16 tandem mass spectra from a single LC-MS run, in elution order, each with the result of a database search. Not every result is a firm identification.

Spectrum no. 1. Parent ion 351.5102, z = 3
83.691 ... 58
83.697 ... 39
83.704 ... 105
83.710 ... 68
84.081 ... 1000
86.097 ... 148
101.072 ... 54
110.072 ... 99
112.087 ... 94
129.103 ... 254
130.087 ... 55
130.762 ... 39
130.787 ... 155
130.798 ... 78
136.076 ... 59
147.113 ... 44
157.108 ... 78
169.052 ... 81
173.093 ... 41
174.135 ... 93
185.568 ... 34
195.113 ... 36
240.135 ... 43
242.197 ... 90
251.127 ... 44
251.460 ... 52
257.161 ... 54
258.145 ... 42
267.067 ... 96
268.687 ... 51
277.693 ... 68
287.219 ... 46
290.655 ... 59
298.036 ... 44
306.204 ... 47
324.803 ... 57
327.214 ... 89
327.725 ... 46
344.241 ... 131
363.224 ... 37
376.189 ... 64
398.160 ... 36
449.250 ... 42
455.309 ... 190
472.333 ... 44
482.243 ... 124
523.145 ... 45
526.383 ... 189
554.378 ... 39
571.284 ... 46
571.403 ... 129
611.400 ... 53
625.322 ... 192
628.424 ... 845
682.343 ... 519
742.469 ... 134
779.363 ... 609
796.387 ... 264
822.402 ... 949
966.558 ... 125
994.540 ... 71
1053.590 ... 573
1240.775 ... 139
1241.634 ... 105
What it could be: no confident match
Neutral mass: 1051.509 Da

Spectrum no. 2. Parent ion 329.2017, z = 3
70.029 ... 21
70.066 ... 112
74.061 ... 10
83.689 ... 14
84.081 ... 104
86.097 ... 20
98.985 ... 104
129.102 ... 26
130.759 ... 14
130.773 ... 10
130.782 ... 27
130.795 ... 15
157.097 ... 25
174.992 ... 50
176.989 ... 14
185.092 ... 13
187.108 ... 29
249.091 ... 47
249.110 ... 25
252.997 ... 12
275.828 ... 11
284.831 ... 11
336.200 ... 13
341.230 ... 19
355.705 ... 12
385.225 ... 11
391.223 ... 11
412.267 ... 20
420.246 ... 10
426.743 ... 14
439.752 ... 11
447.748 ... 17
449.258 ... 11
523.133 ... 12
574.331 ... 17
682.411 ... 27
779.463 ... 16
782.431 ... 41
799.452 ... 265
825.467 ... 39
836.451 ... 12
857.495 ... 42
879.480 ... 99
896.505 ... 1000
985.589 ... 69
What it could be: {"RLAAAAREK": 0.30}
Neutral mass: 984.583 Da
Identified fragments: 74.061 = y1^2+ | 84.081 = immonium K-17 | 86.097 = immonium L/I | 129.102 = y1-18 | 341.230 = b3 | 412.267 = b4 | 420.246 = b8^2+ | 574.331 = y5 | 985.589 = p

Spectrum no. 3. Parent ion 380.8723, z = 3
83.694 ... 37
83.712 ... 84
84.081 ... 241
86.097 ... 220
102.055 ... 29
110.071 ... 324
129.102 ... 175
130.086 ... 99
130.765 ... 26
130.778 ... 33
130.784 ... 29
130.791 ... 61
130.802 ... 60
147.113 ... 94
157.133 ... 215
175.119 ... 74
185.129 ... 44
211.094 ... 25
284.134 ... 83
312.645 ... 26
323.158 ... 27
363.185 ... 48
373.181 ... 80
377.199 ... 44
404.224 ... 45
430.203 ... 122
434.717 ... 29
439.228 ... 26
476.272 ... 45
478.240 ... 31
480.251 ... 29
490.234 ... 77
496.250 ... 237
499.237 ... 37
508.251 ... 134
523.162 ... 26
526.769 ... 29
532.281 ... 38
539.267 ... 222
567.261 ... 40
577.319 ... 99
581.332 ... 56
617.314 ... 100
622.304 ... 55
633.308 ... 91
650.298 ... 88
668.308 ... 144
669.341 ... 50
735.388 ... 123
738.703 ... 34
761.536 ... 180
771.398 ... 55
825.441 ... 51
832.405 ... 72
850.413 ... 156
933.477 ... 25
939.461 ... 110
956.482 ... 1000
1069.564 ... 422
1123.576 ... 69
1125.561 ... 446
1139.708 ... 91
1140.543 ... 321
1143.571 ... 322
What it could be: {"ALMRHQTQR": 0.98}
Share of listed intensity explained: 35% | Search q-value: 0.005 | Neutral mass: 1139.595 Da | Order not shown by the fragments: T7-Q8
Identified fragments: 86.097 = immonium L/I | 110.071 = immonium H | 157.133 = a2 | 175.119 = y1 | 185.129 = b2 | 404.224 = y3 | 526.769 = y8-17^2+ | 532.281 = y4 | 669.341 = y5 | 825.441 = y6 | 939.461 = y7-17 | 956.482 = y7 | 1069.564 = y8
Likely also present: RTDGHTLSEK (3+, m/z 381.86): 147.113 = y1 | 363.185 = y3 | 373.181 = b3 | 430.203 = b4 | 476.272 = y4 | 567.261 = b5 | 577.319 = y5 | 668.308 = b6 | 771.398 = y7

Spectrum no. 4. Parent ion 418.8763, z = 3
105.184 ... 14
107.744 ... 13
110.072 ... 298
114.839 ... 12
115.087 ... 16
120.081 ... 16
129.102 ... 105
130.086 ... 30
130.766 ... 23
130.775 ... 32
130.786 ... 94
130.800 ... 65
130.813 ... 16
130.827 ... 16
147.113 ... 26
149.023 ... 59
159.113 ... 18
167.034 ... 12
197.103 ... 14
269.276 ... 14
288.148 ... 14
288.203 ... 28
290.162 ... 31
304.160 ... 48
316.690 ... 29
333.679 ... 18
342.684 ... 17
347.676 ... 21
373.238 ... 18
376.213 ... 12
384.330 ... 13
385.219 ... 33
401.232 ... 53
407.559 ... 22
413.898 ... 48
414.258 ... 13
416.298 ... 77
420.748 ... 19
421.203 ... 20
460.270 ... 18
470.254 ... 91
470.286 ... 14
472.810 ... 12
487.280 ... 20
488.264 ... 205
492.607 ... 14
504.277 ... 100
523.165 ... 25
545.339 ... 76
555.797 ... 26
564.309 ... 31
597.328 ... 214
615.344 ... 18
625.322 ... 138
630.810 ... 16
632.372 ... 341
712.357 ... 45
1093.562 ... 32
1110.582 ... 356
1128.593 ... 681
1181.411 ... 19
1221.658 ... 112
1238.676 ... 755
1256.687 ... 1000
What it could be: no reliable match
Neutral mass: 1253.607 Da
Seems to contain ions of: RMISHSELRK (3+, m/z 419.57): 147.113 = y1 | 288.148 = b2 | 401.232 = b3 | 416.298 = y3 | 488.264 = b4 | 545.339 = y4 | 625.322 = b5 | 632.372 = y5 | 712.357 = b6 | 1110.582 = b9

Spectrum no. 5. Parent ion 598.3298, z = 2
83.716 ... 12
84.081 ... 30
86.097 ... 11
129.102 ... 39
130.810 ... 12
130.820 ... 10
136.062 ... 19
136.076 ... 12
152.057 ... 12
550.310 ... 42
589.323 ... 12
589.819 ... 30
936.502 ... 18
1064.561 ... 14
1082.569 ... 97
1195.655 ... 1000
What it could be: unidentified
Neutral mass: 1194.645 Da

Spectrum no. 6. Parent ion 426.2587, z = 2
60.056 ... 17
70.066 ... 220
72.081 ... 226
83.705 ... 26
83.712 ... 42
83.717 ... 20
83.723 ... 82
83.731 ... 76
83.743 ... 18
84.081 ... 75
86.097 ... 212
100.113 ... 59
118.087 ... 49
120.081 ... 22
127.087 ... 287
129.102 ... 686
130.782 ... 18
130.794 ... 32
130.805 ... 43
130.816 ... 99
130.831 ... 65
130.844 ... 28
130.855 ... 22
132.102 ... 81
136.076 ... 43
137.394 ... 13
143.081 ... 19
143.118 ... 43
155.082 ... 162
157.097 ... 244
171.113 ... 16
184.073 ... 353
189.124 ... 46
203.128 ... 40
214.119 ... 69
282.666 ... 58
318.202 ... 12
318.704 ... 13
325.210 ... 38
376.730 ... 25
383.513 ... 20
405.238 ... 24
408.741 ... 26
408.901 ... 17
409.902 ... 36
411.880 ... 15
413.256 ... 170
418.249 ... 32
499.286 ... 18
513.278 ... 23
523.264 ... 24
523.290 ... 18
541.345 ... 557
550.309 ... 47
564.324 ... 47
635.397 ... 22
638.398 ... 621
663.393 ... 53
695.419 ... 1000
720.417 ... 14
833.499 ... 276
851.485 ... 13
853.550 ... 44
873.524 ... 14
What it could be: no reliable match
Neutral mass: 850.503 Da

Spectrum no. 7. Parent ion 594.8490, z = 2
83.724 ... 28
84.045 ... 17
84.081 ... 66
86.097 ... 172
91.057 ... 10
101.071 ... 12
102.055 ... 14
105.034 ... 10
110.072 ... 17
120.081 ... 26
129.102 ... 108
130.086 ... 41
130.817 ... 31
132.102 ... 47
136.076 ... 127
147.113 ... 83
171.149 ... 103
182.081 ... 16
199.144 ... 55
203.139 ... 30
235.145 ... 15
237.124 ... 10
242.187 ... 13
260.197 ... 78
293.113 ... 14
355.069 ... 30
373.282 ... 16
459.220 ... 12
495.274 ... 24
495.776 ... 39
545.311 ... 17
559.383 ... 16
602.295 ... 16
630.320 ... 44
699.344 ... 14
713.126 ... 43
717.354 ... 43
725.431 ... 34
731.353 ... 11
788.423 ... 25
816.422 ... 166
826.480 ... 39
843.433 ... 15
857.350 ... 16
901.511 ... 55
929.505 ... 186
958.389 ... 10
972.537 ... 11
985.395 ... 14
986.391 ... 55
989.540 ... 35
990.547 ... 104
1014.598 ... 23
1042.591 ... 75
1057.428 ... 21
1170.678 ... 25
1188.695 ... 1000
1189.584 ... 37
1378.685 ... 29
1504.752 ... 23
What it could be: unassigned
Neutral mass: 1187.683 Da

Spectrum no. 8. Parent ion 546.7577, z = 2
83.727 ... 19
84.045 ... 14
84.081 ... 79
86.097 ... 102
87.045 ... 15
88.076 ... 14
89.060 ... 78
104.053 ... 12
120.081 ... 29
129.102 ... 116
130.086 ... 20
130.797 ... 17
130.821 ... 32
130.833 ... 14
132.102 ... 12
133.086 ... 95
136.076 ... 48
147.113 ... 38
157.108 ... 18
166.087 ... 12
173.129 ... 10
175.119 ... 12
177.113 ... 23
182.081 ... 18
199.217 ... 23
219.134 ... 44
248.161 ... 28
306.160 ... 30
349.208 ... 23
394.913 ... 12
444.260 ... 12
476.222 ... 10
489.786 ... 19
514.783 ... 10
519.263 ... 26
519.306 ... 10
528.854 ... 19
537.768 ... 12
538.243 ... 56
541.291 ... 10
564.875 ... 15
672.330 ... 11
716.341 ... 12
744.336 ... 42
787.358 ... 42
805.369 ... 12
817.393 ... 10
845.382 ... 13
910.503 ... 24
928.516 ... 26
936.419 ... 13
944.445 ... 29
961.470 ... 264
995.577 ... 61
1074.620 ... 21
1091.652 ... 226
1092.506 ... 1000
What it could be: no reliable match
Neutral mass: 1091.501 Da

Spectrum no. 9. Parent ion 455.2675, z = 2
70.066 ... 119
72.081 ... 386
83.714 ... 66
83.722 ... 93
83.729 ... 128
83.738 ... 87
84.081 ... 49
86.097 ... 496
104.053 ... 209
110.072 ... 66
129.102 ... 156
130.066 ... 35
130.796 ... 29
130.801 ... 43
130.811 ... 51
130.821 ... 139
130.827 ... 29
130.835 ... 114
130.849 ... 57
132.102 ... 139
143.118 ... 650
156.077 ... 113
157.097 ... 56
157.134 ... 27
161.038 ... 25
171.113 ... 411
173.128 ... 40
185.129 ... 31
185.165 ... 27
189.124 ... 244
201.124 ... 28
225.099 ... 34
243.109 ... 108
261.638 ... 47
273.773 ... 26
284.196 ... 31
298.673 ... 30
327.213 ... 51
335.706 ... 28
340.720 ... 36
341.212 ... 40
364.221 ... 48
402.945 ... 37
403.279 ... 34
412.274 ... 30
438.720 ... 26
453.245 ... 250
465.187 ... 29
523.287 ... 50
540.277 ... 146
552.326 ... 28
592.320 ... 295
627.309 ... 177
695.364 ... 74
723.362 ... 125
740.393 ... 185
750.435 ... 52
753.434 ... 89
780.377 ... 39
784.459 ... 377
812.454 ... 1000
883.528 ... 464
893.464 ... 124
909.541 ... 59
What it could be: no peptide assigned
Neutral mass: 908.520 Da

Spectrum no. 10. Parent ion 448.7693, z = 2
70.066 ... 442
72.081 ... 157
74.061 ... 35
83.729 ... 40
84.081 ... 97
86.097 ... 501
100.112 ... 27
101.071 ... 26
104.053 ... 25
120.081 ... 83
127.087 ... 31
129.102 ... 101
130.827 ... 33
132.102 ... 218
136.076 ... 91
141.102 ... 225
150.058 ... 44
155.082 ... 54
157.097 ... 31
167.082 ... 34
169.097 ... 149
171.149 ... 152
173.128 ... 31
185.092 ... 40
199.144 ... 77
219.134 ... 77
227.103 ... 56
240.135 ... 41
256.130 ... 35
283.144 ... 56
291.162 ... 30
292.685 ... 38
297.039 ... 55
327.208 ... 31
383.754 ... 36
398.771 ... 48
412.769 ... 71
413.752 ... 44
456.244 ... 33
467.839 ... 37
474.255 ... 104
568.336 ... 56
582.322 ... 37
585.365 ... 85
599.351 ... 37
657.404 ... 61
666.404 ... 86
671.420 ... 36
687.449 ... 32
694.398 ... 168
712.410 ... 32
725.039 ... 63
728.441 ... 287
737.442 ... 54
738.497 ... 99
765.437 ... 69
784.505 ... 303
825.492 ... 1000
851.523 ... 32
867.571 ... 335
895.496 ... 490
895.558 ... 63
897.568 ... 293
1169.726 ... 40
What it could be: {"APAAGAVRAL": 0.70, "APAAGAGRLL": 0.10}
Neutral mass: 895.524 Da
Identified fragments (top candidate): 70.066 = immonium P | 72.081 = immonium V | 86.097 = immonium L/I | 132.102 = y1 | 141.102 = a2 | 169.097 = b2 | 240.135 = b3 | 657.404 = y7 | 666.404 = a8 | 694.398 = b8 | 728.441 = y8 | 737.442 = a9 | 765.437 = b9 | 825.492 = y9

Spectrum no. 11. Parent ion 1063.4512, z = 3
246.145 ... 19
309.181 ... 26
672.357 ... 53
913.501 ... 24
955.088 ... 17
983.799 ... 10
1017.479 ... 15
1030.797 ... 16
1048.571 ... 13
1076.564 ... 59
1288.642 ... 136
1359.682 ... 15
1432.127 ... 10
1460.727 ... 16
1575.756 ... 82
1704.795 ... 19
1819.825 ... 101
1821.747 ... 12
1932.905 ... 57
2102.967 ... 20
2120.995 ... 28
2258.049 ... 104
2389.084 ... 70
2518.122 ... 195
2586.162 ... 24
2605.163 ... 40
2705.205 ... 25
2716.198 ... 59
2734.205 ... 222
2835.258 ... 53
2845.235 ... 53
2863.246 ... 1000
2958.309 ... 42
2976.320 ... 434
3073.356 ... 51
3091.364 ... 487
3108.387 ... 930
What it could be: unassigned
Neutral mass: 3187.332 Da

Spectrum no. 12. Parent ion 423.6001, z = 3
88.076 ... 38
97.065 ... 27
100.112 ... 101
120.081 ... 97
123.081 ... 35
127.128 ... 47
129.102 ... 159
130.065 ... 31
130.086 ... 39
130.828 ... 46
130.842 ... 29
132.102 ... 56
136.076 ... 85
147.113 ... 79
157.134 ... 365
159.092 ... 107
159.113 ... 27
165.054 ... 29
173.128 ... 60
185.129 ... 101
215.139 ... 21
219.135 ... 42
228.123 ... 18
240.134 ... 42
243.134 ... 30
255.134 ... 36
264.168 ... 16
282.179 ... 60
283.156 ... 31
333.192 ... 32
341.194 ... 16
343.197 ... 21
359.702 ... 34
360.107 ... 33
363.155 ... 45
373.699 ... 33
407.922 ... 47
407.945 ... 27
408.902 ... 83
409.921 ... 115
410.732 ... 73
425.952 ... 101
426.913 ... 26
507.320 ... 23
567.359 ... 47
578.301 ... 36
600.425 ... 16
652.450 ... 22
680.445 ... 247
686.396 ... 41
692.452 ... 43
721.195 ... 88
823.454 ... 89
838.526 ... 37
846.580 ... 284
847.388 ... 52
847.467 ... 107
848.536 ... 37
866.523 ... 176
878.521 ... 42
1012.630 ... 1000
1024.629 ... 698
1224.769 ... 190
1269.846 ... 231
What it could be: no confident match
Neutral mass: 1267.778 Da

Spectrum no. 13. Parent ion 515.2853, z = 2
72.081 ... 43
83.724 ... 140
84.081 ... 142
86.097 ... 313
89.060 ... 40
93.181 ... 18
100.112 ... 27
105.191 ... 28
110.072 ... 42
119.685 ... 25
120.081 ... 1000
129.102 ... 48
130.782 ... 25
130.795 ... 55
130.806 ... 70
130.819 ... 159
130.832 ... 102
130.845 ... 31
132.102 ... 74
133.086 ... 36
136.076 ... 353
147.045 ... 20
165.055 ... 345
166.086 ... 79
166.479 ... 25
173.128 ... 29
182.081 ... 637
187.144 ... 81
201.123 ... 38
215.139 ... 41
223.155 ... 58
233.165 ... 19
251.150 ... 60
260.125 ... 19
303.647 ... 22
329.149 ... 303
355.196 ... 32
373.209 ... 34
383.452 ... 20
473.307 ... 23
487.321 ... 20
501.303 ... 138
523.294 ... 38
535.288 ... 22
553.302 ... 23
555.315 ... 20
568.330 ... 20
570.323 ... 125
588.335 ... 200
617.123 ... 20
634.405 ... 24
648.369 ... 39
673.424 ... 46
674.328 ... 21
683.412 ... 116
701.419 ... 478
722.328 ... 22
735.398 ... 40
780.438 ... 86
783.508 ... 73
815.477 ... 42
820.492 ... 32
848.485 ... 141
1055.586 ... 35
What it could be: unassigned
Neutral mass: 1028.556 Da

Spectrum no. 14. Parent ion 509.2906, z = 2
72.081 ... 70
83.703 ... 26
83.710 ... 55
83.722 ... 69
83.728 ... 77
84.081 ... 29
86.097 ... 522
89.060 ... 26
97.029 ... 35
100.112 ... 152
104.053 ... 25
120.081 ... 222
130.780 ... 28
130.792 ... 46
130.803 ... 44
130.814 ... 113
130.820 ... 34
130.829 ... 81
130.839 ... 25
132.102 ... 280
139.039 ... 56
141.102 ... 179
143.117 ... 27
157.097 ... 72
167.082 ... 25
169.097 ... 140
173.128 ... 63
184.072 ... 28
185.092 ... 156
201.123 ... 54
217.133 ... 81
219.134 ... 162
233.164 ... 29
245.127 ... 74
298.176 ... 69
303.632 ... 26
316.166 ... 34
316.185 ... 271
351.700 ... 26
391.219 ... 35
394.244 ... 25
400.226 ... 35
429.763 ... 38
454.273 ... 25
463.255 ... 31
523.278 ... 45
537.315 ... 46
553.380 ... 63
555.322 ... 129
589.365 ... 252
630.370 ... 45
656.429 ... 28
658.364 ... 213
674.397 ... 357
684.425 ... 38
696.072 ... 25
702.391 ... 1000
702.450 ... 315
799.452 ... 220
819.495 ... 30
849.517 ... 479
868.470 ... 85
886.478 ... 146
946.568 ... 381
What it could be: {"SPRITFPSL": 0.80, "SPRLTFPSL": 0.15}
Neutral mass: 1016.567 Da
Identified fragments (top candidate): 86.097 = immonium L/I | 120.081 = immonium F | 132.102 = y1 | 157.097 = a2 | 167.082 = b2-18 | 185.092 = b2 | 201.123 = y2-18 | 217.133 = internal-FP-28 | 219.134 = y2 | 245.127 = internal-FP | 298.176 = y3-18 | 316.185 = y3 | 351.700 = b6^2+ | 391.219 = b7-18^2+ | 400.226 = b7^2+ | 454.273 = b4 | 463.255 = y4 | 537.315 = b5-18 | 555.322 = b5 | 674.397 = a6 | 702.391 = b6 | 799.452 = b7 | 868.470 = b8-18 | 886.478 = b8

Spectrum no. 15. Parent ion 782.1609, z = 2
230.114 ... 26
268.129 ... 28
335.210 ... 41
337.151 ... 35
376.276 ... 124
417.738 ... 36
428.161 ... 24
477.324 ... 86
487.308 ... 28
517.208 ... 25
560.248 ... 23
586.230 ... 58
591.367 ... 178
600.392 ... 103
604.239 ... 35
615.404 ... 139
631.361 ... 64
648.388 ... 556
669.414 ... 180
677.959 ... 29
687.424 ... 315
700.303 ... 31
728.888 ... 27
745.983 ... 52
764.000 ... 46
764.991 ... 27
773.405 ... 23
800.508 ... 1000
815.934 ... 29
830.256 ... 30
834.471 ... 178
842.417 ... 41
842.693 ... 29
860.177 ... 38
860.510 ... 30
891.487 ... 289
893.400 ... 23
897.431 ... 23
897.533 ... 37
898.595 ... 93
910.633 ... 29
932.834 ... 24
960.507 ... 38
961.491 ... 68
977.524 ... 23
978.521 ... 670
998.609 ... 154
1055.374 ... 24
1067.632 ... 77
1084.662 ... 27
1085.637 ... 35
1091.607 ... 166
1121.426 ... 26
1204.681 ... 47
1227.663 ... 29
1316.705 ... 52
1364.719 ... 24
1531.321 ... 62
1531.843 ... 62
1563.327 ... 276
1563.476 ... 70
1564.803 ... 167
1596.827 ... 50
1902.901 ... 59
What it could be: unidentified
Neutral mass: 1562.307 Da

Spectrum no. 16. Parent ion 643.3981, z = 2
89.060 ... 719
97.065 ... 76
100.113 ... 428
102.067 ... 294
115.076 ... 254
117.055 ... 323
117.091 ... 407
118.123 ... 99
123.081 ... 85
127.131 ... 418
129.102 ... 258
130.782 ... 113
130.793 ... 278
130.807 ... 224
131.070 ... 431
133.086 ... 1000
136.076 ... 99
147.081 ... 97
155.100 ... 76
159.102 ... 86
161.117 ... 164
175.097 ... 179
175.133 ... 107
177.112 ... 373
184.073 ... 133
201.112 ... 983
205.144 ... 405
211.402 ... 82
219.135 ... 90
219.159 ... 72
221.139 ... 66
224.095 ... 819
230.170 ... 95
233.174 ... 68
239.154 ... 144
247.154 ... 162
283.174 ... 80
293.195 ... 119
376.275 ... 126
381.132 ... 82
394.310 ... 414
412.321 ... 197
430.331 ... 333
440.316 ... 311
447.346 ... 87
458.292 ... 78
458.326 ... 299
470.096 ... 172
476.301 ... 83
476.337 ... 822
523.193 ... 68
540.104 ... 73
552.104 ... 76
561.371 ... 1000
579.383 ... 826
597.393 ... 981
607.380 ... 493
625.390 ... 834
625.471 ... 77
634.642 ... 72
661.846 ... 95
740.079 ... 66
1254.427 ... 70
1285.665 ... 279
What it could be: no reliable match
Neutral mass: 1284.782 Da

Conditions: The material is from Homo sapiens. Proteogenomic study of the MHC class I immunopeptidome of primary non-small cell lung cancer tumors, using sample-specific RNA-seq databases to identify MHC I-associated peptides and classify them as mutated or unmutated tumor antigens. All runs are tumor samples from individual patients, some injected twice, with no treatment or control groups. Sample details: material: lung tumor tissue; clinical group: non-small cell lung carcinoma; extract: MHC class I immunoprecipitation (W6/32), eluted peptides. Digestion enzyme: none used. Analysis was carried out on orbitrap.